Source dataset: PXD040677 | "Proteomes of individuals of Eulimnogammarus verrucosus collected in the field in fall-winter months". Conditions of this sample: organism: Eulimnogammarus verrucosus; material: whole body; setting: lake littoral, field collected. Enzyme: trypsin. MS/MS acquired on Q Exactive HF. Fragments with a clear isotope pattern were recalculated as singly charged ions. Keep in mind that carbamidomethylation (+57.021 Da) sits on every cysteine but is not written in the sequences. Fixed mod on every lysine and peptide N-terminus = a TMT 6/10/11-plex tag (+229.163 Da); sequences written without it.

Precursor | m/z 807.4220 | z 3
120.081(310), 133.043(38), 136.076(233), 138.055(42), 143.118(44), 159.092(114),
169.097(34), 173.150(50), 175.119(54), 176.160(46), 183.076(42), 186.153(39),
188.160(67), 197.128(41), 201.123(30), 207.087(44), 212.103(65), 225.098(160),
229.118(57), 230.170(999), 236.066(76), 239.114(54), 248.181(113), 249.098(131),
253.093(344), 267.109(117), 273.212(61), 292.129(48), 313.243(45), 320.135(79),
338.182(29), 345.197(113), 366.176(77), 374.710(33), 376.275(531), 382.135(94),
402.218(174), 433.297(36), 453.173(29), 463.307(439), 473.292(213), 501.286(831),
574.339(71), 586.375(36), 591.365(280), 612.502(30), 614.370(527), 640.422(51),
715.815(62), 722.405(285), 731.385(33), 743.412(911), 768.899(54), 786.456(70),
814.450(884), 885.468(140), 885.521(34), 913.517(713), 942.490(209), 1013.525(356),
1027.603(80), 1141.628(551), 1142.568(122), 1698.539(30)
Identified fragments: 136.076 = Y immonium, 201.123 = internal-ID-CO, 225.098 = internal-DH-CO, 229.118 = internal-ID, 230.170 = cleaved tag, 239.114 = internal-HE-CO, 249.098 = internal-HE-H2O, 253.093 = internal-DH, 267.109 = internal-HE, 292.129 = internal-AGY, 345.197 = b1, 366.176 = internal-IDH, 376.275 = y1, 382.135 = internal-DHE, 402.218 = b2, 453.173 = internal-DHEA, 463.307 = y2, 473.292 = a3, 501.286 = b3, 574.339 = y3-NH3, 586.375 = a4, 591.365 = y3, 614.370 = b4, 722.405 = y4, 743.412 = b5, 786.456 = a6, 814.450 = b6, 885.468 = y5, 885.521 = a7, 913.517 = b7, 942.490 = y6, 1013.525 = y7, 1141.628 = b9, 1142.568 = y8
Best match: DGVIEAVIDHEAGYMQSK 99%
PTMs: only the fixed ones | Intensity explained: 84% | Precursor neutral mass: 2419.244 Da